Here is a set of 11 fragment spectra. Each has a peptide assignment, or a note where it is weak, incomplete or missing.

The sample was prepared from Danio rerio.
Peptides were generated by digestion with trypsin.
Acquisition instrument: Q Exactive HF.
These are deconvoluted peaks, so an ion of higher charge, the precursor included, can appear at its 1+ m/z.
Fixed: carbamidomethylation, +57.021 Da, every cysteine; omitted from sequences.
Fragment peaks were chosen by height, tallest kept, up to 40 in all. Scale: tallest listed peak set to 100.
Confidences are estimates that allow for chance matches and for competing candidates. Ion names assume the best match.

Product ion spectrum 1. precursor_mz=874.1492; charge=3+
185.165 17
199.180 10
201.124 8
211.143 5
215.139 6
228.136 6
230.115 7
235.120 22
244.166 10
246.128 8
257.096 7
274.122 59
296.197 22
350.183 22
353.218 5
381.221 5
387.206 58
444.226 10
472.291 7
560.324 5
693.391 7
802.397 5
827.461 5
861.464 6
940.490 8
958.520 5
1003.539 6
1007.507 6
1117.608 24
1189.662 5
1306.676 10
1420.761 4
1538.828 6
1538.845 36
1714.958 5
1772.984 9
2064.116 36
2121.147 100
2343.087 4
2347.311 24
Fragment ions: 350.18 y3, 560.32 y5, 861.46 y8, 1538.85 y14, 2064.12 y19, 2121.15 y20, 1117.61 y21^2+, 2347.31 y22, 274.12 b2, 387.21 b3, 235.12 y2-18, 246.13 a2, 201.12 int. SI, 211.14 int. PI, 444.23 int. CLIG
Peptide candidates: {"LCLIGPSILDPDRPIVGPFPLPHP": 0.90}

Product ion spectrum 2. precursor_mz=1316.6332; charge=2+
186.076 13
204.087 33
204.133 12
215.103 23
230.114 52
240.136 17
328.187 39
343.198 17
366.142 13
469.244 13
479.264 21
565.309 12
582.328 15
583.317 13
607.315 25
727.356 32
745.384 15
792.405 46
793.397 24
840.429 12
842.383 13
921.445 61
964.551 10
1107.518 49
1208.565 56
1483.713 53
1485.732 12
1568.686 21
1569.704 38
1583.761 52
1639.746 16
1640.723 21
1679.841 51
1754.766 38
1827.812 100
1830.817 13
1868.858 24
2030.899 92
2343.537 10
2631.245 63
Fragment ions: 204.13 y2, 479.26 y4, 607.32 y5, 792.41 y7, 921.45 y8, 1107.52 y9, 1208.57 y10, 1568.69 y13, 1639.75 y14, 1754.77 y15, 2030.90 y17, 230.11 b2, 343.20 b3, 469.24 b5-18, 582.33 b6-18, 583.32 b6-17, 745.38 b7-18
Peptide candidates: {"TQLGSIYIDASCLTWEGQQFQGK as its M+2 isotope": 0.99}

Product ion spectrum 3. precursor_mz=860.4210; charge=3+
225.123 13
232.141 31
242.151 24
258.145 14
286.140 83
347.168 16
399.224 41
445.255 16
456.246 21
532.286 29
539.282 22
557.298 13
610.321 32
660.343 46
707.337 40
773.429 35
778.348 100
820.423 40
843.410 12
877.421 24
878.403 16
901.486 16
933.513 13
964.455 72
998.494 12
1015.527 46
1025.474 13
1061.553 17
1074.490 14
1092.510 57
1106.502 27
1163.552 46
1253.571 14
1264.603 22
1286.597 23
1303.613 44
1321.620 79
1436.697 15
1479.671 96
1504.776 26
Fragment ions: 707.34 y6, 820.42 y7, 933.51 y8, 1436.70 y13
Peptide candidates: {"NVAMNSIINGQSGTEEIISDNPFK as its M+1 isotope": 0.35, "N(+0.98)VAMNSIINGQSGTEEIISDNPFK": 0.20}

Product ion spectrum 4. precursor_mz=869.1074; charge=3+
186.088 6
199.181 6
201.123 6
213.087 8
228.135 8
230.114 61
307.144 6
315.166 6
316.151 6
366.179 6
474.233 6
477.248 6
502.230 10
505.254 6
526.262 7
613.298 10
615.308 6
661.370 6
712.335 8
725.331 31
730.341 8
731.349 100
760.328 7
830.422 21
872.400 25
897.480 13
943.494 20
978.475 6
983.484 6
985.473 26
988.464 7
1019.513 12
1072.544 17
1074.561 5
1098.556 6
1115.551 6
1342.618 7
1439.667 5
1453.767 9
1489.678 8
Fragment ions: 505.25 y4, 731.35 y6, 366.18 y6^2+, 830.42 y7, 943.49 y8, 1072.54 y9, 201.12 b2, 315.17 b3
Peptide candidates: {"LSNLVEFMAANNNLELVPEGLCR as its M+2 isotope": 0.80}

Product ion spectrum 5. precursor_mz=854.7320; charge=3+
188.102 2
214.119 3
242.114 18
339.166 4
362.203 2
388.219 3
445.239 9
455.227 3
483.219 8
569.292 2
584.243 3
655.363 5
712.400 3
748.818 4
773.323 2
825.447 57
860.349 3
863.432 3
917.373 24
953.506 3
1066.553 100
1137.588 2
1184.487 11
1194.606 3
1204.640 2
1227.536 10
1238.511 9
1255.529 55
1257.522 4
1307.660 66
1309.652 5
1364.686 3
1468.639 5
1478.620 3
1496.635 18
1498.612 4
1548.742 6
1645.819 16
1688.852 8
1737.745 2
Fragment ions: 388.22 y4, 445.24 y5, 712.40 y8, 825.45 y9, 953.51 y11, 1066.55 y12, 1137.59 y13, 569.29 y13^2+, 1194.61 y14, 1307.66 y15, 1645.82 y19, 773.32 b8, 860.35 b9, 917.37 b10, 1184.49 b13, 1255.53 b14, 1496.64 b17, 748.82 b17^2+, 1737.75 b20, 214.12 y5-18^2+, 584.24 b6-18, 1238.51 b14-17, 1478.62 b17-18, 1227.54 a14, 1468.64 a17, 242.11 int. SGP, 339.17 int. PP(+15.99)GA, 483.22 int. P(+15.99)GAP(+15.99)GA
Peptide candidates: {"GDRGESGNSGPP(+15.99)GAP(+15.99)GAP(+15.99)GAP(+15.99)GPIGPSGK": 0.70}

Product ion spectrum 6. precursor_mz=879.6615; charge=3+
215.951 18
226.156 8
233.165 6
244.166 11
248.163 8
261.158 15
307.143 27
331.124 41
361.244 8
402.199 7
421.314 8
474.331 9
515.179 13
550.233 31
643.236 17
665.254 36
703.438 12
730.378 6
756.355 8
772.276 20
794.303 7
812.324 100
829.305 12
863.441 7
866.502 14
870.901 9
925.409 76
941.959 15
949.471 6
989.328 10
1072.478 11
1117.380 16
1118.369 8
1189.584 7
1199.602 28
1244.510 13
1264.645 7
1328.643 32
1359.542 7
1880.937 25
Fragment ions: 307.14 y2, 550.23 y5, 665.25 y6, 812.32 y7, 925.41 y8, 1072.48 y9, 1244.51 y11, 1359.54 y12, 515.18 b4, 643.24 b5, 772.28 b6, 829.31 b7, 989.33 b8, 1117.38 b9, 794.30 y7-18, 233.17 int. FL-28, 261.16 int. FL
Peptide candidates: {"CPPCQEGCQCDDGFLFDGGECK as its M+1 isotope": 0.98}

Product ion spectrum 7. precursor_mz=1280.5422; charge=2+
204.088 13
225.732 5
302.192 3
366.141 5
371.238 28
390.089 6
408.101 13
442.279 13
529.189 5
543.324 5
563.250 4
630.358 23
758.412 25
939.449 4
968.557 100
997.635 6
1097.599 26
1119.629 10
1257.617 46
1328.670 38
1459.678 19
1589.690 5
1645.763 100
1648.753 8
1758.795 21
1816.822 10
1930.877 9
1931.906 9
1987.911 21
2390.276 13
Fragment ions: 371.24 y3, 442.28 y4, 543.32 y5, 630.36 y6, 758.41 y7, 968.56 y9, 1097.60 y10, 1257.62 y11, 1328.67 y12, 1459.68 y13, 1645.76 y15, 1930.88 y18, 1987.91 y19, 408.10 b3, 390.09 b3-18
Peptide candidates: {"CSCYGN(+0.98)GIGEMACEPLQSTAPVR as its M+2 isotope": 0.90}

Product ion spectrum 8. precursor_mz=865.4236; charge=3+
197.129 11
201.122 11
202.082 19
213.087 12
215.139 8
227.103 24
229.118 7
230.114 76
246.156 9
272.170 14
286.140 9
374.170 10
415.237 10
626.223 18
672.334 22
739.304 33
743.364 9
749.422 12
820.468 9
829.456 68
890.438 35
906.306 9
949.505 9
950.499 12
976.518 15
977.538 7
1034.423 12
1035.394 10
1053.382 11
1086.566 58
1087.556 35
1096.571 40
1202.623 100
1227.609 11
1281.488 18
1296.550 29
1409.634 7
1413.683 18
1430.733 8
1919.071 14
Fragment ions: 246.16 y2, 672.33 y6, 743.36 y7, 890.44 y8, 1086.57 y10, 626.22 b5, 739.30 b6, 1296.55 b11, 1409.63 b12, 976.52 y18-17^2+, 1034.42 b9-18, 1035.39 b9-17, 415.24 int. PVFA
Peptide candidates: {"FN(-17.03)DEHIPESPFLVPVFAPVDDAR": 0.35}

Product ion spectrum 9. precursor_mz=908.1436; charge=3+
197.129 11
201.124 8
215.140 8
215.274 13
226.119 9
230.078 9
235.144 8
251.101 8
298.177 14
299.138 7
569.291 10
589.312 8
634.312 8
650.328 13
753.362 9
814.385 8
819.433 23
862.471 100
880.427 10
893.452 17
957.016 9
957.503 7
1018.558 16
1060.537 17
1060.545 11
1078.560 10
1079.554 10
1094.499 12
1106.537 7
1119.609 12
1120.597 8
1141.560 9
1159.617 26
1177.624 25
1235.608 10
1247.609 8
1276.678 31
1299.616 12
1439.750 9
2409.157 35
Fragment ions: 197.13 y3^2+, 862.47 y8, 1018.56 y10, 1119.61 y11, 819.43 b7, 1078.56 b10, 1177.62 b11, 589.31 b11^2+, 1276.68 b12, 1439.75 b13, 1060.55 b10-18, 1159.62 b11-18, 1106.54 b21-18^2+, 201.12 int. TV, 215.14 int. IT, 569.29 int. PSGEVV
Peptide candidates: {"RTADVYITGTVVYYTGVPSGEVVFK as its M+1 isotope": 0.90}

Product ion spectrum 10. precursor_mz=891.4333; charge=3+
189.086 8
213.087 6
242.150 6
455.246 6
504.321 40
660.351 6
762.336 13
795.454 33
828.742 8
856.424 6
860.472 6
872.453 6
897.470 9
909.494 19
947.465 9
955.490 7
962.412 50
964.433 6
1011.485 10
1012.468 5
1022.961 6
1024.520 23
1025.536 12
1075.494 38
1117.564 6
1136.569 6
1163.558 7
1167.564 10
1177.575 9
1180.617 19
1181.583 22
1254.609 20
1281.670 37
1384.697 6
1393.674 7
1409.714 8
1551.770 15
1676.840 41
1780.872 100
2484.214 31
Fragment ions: 504.32 y4, 795.45 y7, 909.49 y8, 455.25 y8^2+, 1024.52 y9, 1180.62 y11, 1281.67 y12, 1409.71 y13, 1136.57 y21^2+, 189.09 b2, 1075.49 b21-18^2+, 1254.61 b24-17^2+
Peptide candidates: {"STPNGYTLDEAIQTGVDNPGHPFIK as its M+1 isotope": 0.90}

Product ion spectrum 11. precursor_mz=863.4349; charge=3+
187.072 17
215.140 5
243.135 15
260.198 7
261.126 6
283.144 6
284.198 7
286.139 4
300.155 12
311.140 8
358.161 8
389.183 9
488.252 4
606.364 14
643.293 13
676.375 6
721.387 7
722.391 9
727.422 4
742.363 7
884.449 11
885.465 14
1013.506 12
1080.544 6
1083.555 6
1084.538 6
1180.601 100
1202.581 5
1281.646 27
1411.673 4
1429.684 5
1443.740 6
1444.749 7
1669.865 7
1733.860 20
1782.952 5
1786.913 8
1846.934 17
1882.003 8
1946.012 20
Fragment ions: none
Peptide candidates: unidentified